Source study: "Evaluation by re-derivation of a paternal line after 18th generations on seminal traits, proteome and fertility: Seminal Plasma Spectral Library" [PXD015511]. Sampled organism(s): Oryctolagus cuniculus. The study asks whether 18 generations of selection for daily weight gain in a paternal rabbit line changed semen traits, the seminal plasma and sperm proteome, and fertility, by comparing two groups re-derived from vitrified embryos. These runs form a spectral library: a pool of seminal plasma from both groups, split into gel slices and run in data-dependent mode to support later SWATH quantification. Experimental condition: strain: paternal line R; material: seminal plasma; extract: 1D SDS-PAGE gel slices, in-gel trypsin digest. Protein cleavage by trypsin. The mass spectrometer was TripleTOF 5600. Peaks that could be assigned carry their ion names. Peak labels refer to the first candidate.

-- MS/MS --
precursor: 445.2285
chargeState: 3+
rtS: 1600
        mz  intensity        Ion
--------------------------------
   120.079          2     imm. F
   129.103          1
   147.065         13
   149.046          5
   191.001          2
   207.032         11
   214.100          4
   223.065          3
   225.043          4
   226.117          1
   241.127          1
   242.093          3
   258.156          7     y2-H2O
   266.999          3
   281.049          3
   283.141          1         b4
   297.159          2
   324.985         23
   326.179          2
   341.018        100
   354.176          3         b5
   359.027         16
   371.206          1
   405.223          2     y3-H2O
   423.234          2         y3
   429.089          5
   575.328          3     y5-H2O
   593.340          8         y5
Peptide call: AGGPAQC[Carbamidomethyl]VGLFTR (fairly high)
Theoretical neutral mass: 1332.6609 Da
Precursor error: +2.1 ppm
Backbone bonds with an ion: 4 of 12
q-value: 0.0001
Species: Oryctolagus cuniculus